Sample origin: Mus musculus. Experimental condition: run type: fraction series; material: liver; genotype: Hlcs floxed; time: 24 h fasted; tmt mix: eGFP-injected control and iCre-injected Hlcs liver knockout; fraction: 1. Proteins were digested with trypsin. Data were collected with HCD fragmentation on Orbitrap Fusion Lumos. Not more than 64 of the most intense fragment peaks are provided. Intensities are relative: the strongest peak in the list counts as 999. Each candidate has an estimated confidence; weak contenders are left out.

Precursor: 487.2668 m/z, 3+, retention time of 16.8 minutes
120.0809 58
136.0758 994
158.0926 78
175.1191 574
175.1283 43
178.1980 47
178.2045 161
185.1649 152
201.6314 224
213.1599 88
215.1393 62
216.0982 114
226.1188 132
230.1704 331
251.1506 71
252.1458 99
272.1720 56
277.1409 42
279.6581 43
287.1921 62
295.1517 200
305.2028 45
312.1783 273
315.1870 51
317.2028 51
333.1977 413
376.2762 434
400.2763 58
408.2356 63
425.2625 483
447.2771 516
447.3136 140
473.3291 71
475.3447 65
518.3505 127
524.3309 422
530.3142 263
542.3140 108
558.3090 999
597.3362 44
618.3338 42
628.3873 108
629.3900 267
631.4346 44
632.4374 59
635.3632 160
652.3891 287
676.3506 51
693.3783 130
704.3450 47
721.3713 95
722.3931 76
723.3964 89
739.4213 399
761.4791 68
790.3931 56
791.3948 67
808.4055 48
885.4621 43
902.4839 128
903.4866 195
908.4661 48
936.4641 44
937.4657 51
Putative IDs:
1. (tmt)-SP(ox)QYSQVIHR, 35%
Ion assignments:
120.0809 58 n/a
136.0758 994 immonium Y
158.0926 78 y1-NH3
175.1191 574 y1
175.1283 43 n/a
178.1980 47 n/a
178.2045 161 n/a
185.1649 152 internal VI-CO
201.6314 224 n/a
213.1599 88 internal VI
215.1393 62 n/a
216.0982 114 internal SQ
226.1188 132 n/a
230.1704 331 whole tag
251.1506 71 internal IH
252.1458 99 n/a
272.1720 56 n/a
277.1409 42 n/a
279.6581 43 n/a
287.1921 62 n/a
295.1517 200 y2-NH3
305.2028 45 n/a
312.1783 273 y2
315.1870 51 n/a
317.2028 51 b1
333.1977 413 n/a
376.2762 434 n/a
400.2763 58 n/a
408.2356 63 y3-NH3
425.2625 483 y3
447.2771 516 n/a
447.3136 140 n/a
473.3291 71 n/a
475.3447 65 n/a
518.3505 127 n/a
524.3309 422 y4
530.3142 263 a3
542.3140 108 n/a
558.3090 999 b3
597.3362 44 n/a
618.3338 42 n/a
628.3873 108 n/a
629.3900 267 n/a
631.4346 44 n/a
632.4374 59 n/a
635.3632 160 y5-NH3
652.3891 287 y5
676.3506 51 n/a
693.3783 130 a4
704.3450 47 b4-NH3
721.3713 95 b4
722.3931 76 y6-NH3
723.3964 89 n/a
739.4213 399 y6
761.4791 68 n/a
790.3931 56 b5-H2O
791.3948 67 n/a
808.4055 48 b5
885.4621 43 y7-NH3
902.4839 128 y7
903.4866 195 n/a
908.4661 48 a6
936.4641 44 b6
937.4657 51 b6 iso1